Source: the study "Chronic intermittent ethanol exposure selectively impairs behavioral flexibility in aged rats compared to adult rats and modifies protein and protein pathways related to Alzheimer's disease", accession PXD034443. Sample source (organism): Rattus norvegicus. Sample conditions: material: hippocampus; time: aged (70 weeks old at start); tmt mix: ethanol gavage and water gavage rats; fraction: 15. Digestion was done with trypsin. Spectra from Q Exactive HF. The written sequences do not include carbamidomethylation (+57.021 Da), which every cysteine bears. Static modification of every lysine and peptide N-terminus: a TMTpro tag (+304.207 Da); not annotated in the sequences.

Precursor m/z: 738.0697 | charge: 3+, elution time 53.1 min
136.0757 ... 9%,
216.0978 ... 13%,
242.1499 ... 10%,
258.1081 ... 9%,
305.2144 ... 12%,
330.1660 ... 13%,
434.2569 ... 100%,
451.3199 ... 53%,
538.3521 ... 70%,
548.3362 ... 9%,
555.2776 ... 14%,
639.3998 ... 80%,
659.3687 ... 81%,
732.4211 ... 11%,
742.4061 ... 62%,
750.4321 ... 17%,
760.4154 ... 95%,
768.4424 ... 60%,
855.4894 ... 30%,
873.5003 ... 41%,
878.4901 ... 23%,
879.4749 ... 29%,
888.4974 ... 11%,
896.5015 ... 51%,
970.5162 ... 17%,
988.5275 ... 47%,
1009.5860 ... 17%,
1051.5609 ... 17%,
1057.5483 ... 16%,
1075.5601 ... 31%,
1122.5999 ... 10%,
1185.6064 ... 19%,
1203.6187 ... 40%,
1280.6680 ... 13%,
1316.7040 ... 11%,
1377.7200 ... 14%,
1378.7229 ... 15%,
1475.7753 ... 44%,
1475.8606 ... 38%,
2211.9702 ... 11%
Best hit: EPQTLDSQIQETSK
Probability: 0.99
Molecular formula: C82[13C]14H160N20[15N]4O34; Calculated monoisotopic mass: 2211.1880 Da; Error: -0.3 ppm; Explained intensity: 85%; Bond coverage: 12 of 13; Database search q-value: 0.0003; Protein: Microtubule-associated protein (Map4, A0A8I6ART8); Residues: 2189-2202; Stretches of unproven order: P2-Q3
Assigned peaks:
216.0978: internal SQ
242.1499: internal QI
258.1081: internal QE
305.2144: cleaved tag
330.1660: internal TLD
434.2569: b1
451.3199: y1
538.3521: y2
555.2776: internal PQTLD
639.3998: y3
659.3687: b3
732.4211: a4
742.4061: b4-H2O
750.4321: y4-H2O
760.4154: b4
768.4424: y4
855.4894: b5-H2O
873.5003: b5
878.4901: y5-H2O
879.4749: y5-NH3
896.5015: y5
970.5162: b6-H2O
988.5275: b6
1009.5860: y6
1057.5483: b7-H2O
1075.5601: b7
1185.6064: b8-H2O
1203.6187: b8
1316.7040: b9